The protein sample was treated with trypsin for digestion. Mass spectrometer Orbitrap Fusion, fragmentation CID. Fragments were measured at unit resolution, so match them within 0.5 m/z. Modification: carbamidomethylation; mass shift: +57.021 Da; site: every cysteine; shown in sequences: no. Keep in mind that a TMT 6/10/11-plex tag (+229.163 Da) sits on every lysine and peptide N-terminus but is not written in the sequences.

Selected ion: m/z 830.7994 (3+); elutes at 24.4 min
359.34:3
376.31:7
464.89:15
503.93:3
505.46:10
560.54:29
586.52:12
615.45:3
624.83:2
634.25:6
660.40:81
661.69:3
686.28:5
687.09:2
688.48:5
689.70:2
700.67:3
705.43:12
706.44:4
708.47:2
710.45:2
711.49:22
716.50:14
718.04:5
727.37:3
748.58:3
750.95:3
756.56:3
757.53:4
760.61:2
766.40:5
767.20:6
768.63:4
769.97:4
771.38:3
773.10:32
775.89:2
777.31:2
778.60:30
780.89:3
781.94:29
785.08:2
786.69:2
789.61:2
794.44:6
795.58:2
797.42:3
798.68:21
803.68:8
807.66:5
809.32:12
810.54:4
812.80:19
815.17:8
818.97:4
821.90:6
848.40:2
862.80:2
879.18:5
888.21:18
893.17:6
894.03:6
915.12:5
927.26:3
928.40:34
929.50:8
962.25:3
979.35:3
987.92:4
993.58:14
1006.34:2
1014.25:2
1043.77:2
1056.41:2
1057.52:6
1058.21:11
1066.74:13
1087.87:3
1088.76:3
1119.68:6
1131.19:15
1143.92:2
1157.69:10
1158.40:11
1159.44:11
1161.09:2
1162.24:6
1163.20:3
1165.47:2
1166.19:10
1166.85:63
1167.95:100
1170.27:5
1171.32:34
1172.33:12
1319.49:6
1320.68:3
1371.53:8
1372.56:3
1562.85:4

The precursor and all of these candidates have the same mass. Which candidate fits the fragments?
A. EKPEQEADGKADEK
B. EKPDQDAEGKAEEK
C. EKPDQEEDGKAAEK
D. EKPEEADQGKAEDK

B
The counts of b and y ions that match are 9 for A, 26 for B, 14 for C and 7 for D.

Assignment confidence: 99%
Assigned peaks: 660.40 [y8(2+)], 1171.32 [b6], 928.40 [b4], 773.10 [y10-H2O(2+)], 781.94 [y10(2+)], 560.54 [y6(2+)], 711.49 [y13(3+)], 888.21 [y12(2+)], 464.89 [b4(2+)], 993.58 [b12(2+)], 716.50 [b2], 1066.74 [y13(2+)], 705.43 [y4], 586.52 [b6(2+) or y12-H2O(3+)], 1172.33 [b6 M+1], 1058.21 [b13(2+)], 505.46 [y2], 929.50 [b4 M+1], 1371.53 [b8], 376.31 [y1], 634.25 [y3], 1119.68 [y6], 718.04 [y9(2+)], 686.28 [b8(2+)], 706.44 [y4 M+1], 1562.85 [y10], 1372.56 [b8 M+1], 1056.41 [b5], 624.83 [y7(2+)]